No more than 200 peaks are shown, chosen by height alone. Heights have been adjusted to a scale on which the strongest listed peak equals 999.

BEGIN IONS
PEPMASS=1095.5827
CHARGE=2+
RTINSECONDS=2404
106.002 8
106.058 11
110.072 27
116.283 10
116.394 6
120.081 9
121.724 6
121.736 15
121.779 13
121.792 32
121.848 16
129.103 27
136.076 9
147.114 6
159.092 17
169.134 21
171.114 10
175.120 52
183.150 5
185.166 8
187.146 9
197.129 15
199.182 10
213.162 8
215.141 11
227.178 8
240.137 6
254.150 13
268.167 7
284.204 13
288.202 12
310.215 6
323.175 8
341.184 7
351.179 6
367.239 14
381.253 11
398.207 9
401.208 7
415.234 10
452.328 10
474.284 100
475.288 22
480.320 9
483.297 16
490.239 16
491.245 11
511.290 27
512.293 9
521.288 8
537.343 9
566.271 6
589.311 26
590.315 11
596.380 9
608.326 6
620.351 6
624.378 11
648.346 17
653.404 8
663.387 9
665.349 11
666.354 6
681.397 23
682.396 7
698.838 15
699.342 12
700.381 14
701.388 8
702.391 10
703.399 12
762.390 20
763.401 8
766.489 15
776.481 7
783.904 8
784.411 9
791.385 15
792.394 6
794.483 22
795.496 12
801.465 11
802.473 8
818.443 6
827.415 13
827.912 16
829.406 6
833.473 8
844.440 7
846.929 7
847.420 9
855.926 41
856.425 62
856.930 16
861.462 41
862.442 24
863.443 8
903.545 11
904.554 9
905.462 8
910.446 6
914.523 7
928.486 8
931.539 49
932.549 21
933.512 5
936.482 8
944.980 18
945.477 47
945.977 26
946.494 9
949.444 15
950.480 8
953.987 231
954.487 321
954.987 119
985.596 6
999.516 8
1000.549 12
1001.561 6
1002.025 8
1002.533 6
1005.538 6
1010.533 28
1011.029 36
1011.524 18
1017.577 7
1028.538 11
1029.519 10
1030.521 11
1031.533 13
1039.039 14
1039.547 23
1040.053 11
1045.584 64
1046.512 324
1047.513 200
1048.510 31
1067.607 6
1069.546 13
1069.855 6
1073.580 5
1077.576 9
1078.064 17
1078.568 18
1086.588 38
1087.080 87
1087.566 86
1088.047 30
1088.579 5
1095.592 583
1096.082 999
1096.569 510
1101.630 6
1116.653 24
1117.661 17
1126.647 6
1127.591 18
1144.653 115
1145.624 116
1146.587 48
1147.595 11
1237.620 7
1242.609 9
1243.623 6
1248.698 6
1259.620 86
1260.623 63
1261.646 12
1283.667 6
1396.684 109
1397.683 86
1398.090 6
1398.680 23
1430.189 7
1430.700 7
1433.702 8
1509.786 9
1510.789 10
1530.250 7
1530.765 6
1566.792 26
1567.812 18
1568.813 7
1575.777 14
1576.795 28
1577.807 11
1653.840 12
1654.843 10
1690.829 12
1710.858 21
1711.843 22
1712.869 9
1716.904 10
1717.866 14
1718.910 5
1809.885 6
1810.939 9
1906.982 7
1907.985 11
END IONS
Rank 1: LGLPVGSGIHNVPSAW[Oxidation]DWLR
Est. probability: 90%
Other possibilities: none in contention
Monoisotopic mass: 2189.1382 Da | Error: +5.8 ppm | Intensity explained: 49% | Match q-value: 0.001 | Protein's organism: Methanococcus maripaludis | Stretches of unproven order: S14-A15
Interpreted peaks: 110.072 imm. H, 159.092 imm. W, 169.134 internal PV-CO, 171.114 b2, 175.120 y1, 197.129 internal PV, 254.150 internal PVG, 268.167 internal GLP, 284.204 b3, 288.202 y2, 310.215 internal LPV, 341.184 internal PVGS, 351.179 internal HNV, 367.239 internal GLPV, 381.253 b4, 398.207 internal NVPS, 452.328 a5, 474.284 y3, 475.288 y3 iso1, 480.320 b5, 511.290 internal PVGSGI, 512.293 internal PVGSGI iso1, 537.343 b6, 589.311 y4, 590.315 y4 iso1, 596.380 a7, 624.378 b7, 653.404 a8, 663.387 b8-H2O, 681.397 b8, 682.396 b8 iso1, 698.838 y11²⁺, 699.342 y11²⁺ iso1, 700.381 b15²⁺, 766.489 a9, 776.481 b9-H2O, 783.904 y13²⁺, 784.411 y13²⁺ iso1, 791.385 y5, 792.394 y5 iso1, 794.483 b9, 827.415 y14²⁺, 827.912 y14²⁺ iso1, 846.929 y15-H2O²⁺, 847.420 y15-NH3²⁺, 855.926 y15²⁺, 856.425 y15²⁺ iso1, 856.930 y15²⁺ iso2, 903.545 a10, 904.554 a10 iso1, 905.462 y16²⁺, 931.539 b10, 932.549 b10 iso1, 944.980 y17-H2O²⁺, 945.477 y17-NH3²⁺, 945.977 y17-NH3²⁺ iso1, 949.444 y7, 953.987 y17²⁺, 954.487 y17²⁺ iso1, 954.987 y17²⁺ iso2, 999.516 b19-H2O²⁺, 1002.025 y18-NH3²⁺, 1002.533 y18-NH3²⁺ iso1, 1010.533 y18²⁺, 1011.029 y18²⁺ iso1, 1011.524 y18²⁺ iso2, 1030.521 y19-NH3²⁺, 1039.039 y19²⁺, 1039.547 y19²⁺ iso1, 1040.053 y19²⁺ iso2, 1045.584 b11, 1046.512 y8, 1047.513 y8 iso1, 1048.510 y8 iso2, 1086.588 prec-H2O²⁺, 1087.080 prec-NH3²⁺, 1116.653 a12, 1117.661 a12 iso1, 1126.647 b12-H2O, 1144.653 b12, 1242.609 y10-NH3, 1243.623 y10-NH3 iso1, 1259.620 y10, 1260.623 y10 iso1, 1396.684 y11, 1397.683 y11 iso1, 1398.680 y11 iso2, 1509.786 y12, 1510.789 y12 iso1, 1566.792 y13, 1653.840 y14, 1654.843 y14 iso1, 1710.858 y15, 1716.904 b17, 1906.982 y17, 1907.985 y17 iso1

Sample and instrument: The study's record names Nitratidesulfovibrio vulgaris str. Hildenborough and Methanococcus maripaludis S2. Experimental condition: material: whole cells; medium: CCMA medium, anaerobic, 37 °C; time: stationary phase. Protein digestion was performed with trypsin. Run on Orbitrap Exploris 480, fragmented with HCD.